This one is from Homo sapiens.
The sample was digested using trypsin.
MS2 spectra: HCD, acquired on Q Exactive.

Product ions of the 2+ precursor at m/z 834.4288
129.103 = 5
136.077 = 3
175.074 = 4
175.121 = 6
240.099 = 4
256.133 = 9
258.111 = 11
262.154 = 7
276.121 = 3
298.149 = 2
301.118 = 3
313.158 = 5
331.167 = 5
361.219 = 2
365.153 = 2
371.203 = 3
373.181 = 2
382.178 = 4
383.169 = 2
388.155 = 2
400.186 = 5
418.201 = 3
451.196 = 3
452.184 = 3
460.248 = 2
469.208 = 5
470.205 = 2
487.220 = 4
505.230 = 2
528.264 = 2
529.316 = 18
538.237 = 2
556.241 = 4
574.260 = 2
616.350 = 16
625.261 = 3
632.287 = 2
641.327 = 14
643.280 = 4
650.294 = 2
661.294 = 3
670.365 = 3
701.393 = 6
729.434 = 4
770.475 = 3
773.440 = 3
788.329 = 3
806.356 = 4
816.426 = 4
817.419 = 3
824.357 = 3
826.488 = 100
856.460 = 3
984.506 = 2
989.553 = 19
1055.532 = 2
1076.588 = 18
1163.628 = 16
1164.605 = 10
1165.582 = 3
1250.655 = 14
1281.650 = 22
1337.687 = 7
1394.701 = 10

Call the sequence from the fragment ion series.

Precursor m/z = 834.4288, charge = 2+, neutral mass = 1666.843 Da.

y series read C-terminus first; origin at water plus a proton (19.018):
y1 175.121: +156.103 = R
y2 262.154: +87.033 = S
y? 529.316: +267.162 = a stretch of undetermined residues
y? 616.350: +87.034 = S
y? 729.434: +113.084 = L/I
y? 826.488: +97.054 = P
y? 989.553: +163.065 = Y
y? 1076.588: +87.035 = S
y? 1163.628: +87.040 = S
y? 1250.655: +87.027 = S
y? 1337.687: +87.032 = S
y? 1394.701: +57.014 = G
The gap from the last y ion to the whole peptide (MH+) is 273.15, which corresponds to a stretch of undetermined residues

b series | from N-terminus | start H+ (1.007):
b2 175.074: +174.067 = a gap consistent with S + S
b? 331.167: +156.093 = possibly R, or G + V (order not shown)
b? 418.201: +87.034 = S
b? 505.230: +87.029 = S

Between the cleavages of b 175.074 and y 1394.701, by the precursor mass: 99.08 = V

Together the steps give (174.067 Da)VGSSSSYPLS(267.162 Da)SR, with each open stretch written as its mass. Each L may be isoleucine.

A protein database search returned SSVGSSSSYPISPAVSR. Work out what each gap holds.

SS weighs 174.064, for the gap of 174.067.
PAV weighs 267.158, for the gap of 267.162.
Total: 1666.816 Da calculated, 1666.843 Da from the precursor.

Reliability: 99%
Matched peaks:
  136.077 imm Y
  175.074 b2
  175.121 y1
  256.133 b3-18
  262.154 y2
  313.158 b4-18
  331.167 b4
  400.186 b5-18
  418.201 b5
  487.220 b6-18
  505.230 b6
  529.316 y5
  574.260 b7-18
  616.350 y6
  661.294 b8-18
  729.434 y7
  824.357 b9-18
  826.488 y8
  989.553 y9
  1076.588 y10
  1163.628 y11
  1250.655 y12
  1337.687 y13
  1394.701 y14